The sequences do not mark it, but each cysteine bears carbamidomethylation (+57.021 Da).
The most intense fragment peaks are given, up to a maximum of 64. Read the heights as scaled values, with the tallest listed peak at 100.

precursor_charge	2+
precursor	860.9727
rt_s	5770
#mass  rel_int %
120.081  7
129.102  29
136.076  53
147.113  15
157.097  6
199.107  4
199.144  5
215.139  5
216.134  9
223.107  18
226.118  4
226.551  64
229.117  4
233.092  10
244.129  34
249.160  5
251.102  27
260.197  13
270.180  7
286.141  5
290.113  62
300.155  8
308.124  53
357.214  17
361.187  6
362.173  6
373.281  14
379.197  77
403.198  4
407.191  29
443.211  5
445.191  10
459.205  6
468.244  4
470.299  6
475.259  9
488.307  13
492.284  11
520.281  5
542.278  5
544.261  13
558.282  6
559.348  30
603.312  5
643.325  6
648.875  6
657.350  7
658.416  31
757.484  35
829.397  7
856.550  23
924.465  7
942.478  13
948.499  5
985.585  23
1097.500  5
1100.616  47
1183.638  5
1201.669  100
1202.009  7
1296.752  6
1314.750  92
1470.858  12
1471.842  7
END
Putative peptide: YSGILTDEAIVADLLK, confident, 99%
Mods: none | Chemical formula: C78H129N17O26 | Intensity explained: 34% | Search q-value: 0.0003 | Protein match: glutathione transferase (DAEQUDRAFT_695974, A0A165MVK5) | Location: 126-141 | Order not shown by the fragments: Y1-S2, I4-I10
Ions assigned: 147.11: y1; 260.20: y2; 373.28: y3; 488.31: y4; 559.35: y5; 658.42: y6; 251.10: b2; 308.12: b3; 129.10: y1-18; 470.30: y4-18; 233.09: b2-18; 290.11: b3-18; 403.20: b4-18; 223.11: a2; 286.14: internal VAD; 300.16: internal ADL; 459.21: internal LTDE; 136.08: Imm-Y

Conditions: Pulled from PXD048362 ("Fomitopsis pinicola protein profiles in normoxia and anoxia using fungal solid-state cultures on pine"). Species sampled: Fomitopsis pinicola. Proteolytic enzyme: trypsin. Acquisition instrument: Orbitrap Exploris 480.